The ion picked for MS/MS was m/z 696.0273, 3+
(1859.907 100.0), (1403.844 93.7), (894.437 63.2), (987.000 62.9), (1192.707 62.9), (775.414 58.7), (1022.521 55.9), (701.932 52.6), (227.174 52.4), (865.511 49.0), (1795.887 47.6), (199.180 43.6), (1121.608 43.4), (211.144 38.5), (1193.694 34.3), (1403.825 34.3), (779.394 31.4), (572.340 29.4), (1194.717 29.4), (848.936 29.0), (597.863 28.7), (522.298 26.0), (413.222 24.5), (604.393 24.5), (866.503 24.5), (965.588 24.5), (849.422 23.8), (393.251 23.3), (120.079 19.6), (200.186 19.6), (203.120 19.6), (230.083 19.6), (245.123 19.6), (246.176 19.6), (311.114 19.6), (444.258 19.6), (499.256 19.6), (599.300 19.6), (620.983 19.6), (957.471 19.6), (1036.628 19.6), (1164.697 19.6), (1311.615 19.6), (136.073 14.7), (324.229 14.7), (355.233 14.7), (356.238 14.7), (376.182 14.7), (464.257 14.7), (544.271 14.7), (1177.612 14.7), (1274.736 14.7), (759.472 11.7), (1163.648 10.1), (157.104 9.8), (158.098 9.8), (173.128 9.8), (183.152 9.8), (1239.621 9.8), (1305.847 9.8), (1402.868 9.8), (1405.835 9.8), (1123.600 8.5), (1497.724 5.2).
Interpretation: ILYM(+15.99)SNNLVKDWAEFVK (0.99)
Formula: C97H148N22O27S
Monoisotopic mass: 2085.0605 Da
Precursor mass error: -0.2 ppm
Intensity explained: 35%
Backbone bonds with an ion: 10 of 16
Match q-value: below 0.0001
From protein: Dynein axonemal light chain 1 (DNAL1, A0A8D1DST7)
Position in protein: 149-165
Peak labels: 120.079 immonium F, 199.180 a2, 227.174 b2, 393.251 y3, 522.298 y4, 775.414 y13 2+, 779.394 y6, 848.936 y14 2+, 894.437 y7, 987.000 y16 2+, 1022.521 y8, 1121.608 y9, 1859.907 y15

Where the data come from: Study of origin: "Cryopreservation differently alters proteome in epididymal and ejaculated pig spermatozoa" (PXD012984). The origin of the sample is Sus scrofa domesticus. Sample details: material: spermatozoa. The proteins underwent trypsin digestion. Which instrument? TripleTOF 5600.